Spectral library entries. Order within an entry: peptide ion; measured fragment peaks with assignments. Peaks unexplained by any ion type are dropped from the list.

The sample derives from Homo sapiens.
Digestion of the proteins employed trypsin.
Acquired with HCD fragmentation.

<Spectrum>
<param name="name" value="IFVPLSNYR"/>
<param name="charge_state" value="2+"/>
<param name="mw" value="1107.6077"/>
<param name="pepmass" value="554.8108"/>
<Mz>749.3936 233.1649 261.1598 848.4624 120.0807 539.2574 375.2006 652.3425 136.0756 183.1490 732.3693 995.5300 175.1187 211.1439 731.3841 321.1589 522.2316 169.1335 575.2820 452.2250 338.1815 412.2186 197.1284 435.1975 360.2256 202.0816 298.1763 158.0931</Mz>
<height>100 56 47 21 19 16 16 13 10 9 6 6 4 4 3 2 2 2 2 2 2 2 1 1 1 1 1 1</height>
<ion>"y6+" "a2+" "b2+" "y7+" "imm(F)" "y4+" "y6++" "y5+" "imm(Y)" "int PL-CO" "y6-NH3+" "y8+" "y1+" "int PL" "y6-H2O+" "y2-NH3+" "y4-NH3+" "int VP-CO" "int PLSNY" "y3+" "y2+" "int PLSN" "int VP" "y3-NH3+" "b3+" "int SN" "int PLS" "y1-NH3+"</ion>
</Spectrum>
Certainty: confident

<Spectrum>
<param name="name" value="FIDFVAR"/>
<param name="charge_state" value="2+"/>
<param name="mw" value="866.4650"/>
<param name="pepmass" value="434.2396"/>
<Mz>120.0806 607.3196 233.1648 492.2926 175.1188 720.4031 263.1027 229.1300 235.1076 362.1707 345.2238 246.1561 158.0924 328.1979 261.1600 590.2946 376.1864 589.3077 171.1129 112.0868 475.2632</Mz>
<height>100 75 45 31 16 13 11 8 6 5 5 4 4 3 3 3 3 1 1 1 1</height>
<ion>"imm(F)" "y5+" "a2+" "y4+" "y1+" "y6+" "int DF" "y2-NH3+" "int DF-CO" "int DFV" "y3+" "y2+" "y1-NH3+" "y3-NH3+" "b2+" "y5-NH3+" "b3+" "y5-H2O+" "int VA" "imm(R-NH3)" "y4-NH3+"</ion>
</Spectrum>
Certainty: confident